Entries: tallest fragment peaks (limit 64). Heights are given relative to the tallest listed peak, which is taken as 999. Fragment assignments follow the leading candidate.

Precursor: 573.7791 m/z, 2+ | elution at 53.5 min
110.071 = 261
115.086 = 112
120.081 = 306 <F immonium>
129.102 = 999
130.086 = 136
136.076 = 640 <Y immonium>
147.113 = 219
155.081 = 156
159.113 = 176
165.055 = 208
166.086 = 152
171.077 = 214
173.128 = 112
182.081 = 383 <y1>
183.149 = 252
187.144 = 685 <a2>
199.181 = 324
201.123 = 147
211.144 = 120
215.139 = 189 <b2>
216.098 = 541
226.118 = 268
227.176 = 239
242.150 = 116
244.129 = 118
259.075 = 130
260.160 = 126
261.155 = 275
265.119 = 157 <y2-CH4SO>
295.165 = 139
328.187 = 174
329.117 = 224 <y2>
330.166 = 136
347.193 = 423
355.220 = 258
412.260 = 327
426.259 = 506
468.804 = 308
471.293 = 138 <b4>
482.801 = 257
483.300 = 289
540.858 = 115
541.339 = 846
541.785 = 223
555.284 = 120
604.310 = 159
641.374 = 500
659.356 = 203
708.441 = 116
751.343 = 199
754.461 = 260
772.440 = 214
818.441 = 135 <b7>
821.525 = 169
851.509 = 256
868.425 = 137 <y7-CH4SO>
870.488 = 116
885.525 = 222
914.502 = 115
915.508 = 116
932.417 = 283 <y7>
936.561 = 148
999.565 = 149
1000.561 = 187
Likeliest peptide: TLKQFAEM(ox)Y 99%
Chemical formula: C52H79N11O16S
Calculated monoisotopic mass: 1145.5427 Da
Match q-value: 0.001
Protein: Elongation factor 2 (EEF2, P13639)
Species: Homo sapiens
Residues whose order the peaks leave open: T1-L2, K3-Q4, F5-E7
Probably co-isolated: RLLEM(ox)ILNK, charge 2, m/z 573.34; its peaks: y1 147.11, y2 261.16, b5 659.36, b6 772.44, b7 885.53, b8 999.57

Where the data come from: Source organism: Homo sapiens. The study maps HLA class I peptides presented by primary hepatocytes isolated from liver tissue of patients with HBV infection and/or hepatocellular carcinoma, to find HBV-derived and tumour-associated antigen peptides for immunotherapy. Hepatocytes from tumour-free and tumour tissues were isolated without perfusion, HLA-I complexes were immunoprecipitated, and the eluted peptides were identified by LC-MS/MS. Measurement was carried out with no protease digestion. MS instrument: Orbitrap Fusion Lumos | fragmentation: HCD.